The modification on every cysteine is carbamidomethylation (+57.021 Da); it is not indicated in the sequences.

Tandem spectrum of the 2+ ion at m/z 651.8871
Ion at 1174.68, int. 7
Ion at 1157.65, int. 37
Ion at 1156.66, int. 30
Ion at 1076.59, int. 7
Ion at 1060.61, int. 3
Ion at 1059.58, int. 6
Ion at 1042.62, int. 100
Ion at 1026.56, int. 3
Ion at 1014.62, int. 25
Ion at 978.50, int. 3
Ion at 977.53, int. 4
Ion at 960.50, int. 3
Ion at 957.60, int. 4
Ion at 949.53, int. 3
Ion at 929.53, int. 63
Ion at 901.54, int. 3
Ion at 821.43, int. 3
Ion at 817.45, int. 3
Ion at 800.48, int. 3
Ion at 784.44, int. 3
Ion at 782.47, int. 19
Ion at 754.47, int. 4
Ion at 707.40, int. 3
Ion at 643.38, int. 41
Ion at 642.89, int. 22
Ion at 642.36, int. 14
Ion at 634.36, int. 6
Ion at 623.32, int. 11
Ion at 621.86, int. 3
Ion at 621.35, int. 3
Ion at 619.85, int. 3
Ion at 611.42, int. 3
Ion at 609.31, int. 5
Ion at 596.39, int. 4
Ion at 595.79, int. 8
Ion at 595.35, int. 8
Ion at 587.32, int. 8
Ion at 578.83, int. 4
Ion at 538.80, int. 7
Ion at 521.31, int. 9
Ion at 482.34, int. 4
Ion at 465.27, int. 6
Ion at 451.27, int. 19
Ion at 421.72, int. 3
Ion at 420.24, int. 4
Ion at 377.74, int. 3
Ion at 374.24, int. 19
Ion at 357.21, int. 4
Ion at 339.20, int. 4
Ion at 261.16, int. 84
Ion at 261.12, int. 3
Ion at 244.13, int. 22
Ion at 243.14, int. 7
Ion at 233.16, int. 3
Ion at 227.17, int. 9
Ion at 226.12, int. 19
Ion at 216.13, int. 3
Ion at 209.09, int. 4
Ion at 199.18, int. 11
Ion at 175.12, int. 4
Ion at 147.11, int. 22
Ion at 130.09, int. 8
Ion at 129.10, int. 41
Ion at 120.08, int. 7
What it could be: {"LLVRNWFINK": "99%"}
Modified residues: none
Elemental formula: C63H99N17O13
Theoretical neutral mass: 1301.7608 Da
Explained intensity: 80%
Explained peaks: 120.08 imm. F | 129.10 y1-H2O | 130.09 y1-NH3 | 147.11 y1 | 199.18 a2 | 227.17 b2 | 243.14 y2-H2O | 244.13 y2-NH3 | 261.16 y2 | 357.21 y3-NH3 | 374.24 y3 | 465.27 b7^2 | 482.34 b4 | 521.31 y4 | 538.80 y8^2 | 578.83 b9^2 | 595.35 y9^2 | 596.39 b5 | 642.89 p-H2O^2 | 643.38 p-NH3^2 | 707.40 y5 | 754.47 a6 | 782.47 b6 | 821.43 y6 | 901.54 a7 | 929.53 b7 | 960.50 y7-NH3 | 977.53 y7 | 1014.62 a8 | 1042.62 b8 | 1059.58 y8-NH3 | 1076.59 y8 | 1156.66 b9 | 1157.65 b9+i

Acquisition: The sample: run type: standard. Fragmentation type: HCD. The peptides are synthetic standards.